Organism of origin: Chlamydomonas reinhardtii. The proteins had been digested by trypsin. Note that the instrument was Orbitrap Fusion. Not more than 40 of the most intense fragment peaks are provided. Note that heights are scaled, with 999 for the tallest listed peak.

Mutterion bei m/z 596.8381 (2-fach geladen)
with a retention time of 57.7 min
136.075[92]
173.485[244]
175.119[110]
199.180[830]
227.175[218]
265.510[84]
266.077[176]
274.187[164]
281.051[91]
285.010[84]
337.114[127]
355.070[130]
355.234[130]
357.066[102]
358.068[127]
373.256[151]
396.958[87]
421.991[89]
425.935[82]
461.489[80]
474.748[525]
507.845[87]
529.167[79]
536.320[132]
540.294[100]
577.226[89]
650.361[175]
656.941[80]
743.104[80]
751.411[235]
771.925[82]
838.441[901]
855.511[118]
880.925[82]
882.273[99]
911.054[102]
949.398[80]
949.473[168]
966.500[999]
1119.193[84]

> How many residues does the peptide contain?
The peptide is 10 residues long.

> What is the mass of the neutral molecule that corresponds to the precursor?
M = (m/z − 1.00728) × 2 = 1191.662 Da.

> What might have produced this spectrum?
LLQSTNYVVR
Posterior probability: 0.99

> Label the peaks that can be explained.
Y immonium 136.08
y1 175.12
a2 199.18
b2 227.18
y2 274.19
b3 355.23
y3 373.26
y8-18^2 474.75
y4 536.32
y9^2 540.29
y5 650.36
y6 751.41
y7 838.44
y8-17 949.47
y8 966.50